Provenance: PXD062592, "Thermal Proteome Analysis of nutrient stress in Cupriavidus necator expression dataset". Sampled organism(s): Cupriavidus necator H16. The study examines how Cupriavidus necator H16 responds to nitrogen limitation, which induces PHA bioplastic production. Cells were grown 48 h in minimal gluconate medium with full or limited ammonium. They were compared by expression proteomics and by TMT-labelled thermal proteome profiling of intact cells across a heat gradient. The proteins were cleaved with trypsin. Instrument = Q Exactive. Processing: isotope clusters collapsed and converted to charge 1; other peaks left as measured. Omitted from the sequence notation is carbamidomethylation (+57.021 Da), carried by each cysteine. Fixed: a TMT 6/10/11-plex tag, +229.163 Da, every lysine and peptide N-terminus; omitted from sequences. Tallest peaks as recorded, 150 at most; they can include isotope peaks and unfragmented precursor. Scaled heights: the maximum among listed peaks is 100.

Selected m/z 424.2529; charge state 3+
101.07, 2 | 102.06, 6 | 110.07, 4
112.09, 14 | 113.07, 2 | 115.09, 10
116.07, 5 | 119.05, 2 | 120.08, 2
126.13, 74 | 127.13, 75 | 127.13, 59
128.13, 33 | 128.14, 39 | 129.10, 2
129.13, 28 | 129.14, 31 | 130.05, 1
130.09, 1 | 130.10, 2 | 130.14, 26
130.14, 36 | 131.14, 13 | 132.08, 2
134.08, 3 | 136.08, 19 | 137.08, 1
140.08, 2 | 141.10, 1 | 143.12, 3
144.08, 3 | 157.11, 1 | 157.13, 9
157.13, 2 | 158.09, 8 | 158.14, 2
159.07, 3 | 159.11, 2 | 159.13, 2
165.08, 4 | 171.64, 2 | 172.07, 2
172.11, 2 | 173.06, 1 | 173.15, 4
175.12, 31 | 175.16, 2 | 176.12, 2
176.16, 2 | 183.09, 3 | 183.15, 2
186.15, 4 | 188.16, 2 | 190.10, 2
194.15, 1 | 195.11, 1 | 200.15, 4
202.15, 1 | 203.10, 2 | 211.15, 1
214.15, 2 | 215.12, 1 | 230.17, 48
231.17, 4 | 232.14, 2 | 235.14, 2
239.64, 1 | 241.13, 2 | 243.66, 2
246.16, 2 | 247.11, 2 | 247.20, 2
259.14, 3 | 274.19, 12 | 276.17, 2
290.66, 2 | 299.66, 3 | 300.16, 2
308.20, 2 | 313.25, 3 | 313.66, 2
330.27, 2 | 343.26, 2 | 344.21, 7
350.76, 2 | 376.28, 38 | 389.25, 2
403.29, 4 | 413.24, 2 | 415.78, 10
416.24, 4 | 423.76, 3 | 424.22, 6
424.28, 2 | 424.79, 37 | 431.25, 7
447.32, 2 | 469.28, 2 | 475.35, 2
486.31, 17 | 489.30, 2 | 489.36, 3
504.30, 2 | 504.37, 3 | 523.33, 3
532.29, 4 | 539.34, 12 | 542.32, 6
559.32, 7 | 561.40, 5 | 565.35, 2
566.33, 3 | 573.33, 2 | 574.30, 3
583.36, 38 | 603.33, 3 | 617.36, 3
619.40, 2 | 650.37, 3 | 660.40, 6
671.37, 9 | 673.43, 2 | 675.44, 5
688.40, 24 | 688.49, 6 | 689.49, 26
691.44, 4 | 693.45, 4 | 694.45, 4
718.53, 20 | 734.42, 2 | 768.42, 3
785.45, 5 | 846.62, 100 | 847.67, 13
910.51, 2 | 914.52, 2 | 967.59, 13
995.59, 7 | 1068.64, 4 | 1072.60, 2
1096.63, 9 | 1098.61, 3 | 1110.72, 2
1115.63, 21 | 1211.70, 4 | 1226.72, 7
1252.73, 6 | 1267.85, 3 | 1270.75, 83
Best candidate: NSTRPPLTR - 0.99
Molecular formula: C51[13C]4H96N17[15N]O16
Calculated mass: 1269.7356 Da
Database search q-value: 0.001
Observed mass: 1269.737 Da
Identified fragments: 112.09 [R-NH3 immonium]; 126.13 [reporter ion]; 127.13 [reporter ion]; 127.13 [reporter ion]; 128.13 [reporter ion]; 128.14 [reporter ion]; 129.13 [reporter ion]; 129.14 [reporter ion]; 130.14 [reporter ion]; 130.14 [reporter ion]; 131.14 [reporter ion]; 157.11 [y1-H2O]; 158.09 [y1-NH3]; 175.12 [y1]; 176.12 [y1 M+1]; 230.17 [tag ion]; 231.17 [tag ion M+1]; 243.66 [y4 2+]; 259.14 [y2-NH3]; 276.17 [y2]; 308.20 [int(PPL)]; 344.21 [b1]; 389.25 [y3]; 413.24 [b2-H2O]; 431.25 [b2]; 469.28 [y4-NH3]; 486.31 [y4]; 504.30 [a3]; 532.29 [b3]; 565.35 [y5-H2O]; 566.33 [y5-NH3]; 583.36 [y5]; 660.40 [a4]; 671.37 [b4-NH3]; 688.40 [b4]; 768.42 [b5-NH3]; 785.45 [b5]; 910.51 [y8-NH3]; 967.59 [a7]; 995.59 [b7]; 1068.64 [a8]; 1096.63 [b8]; 1270.75 [p]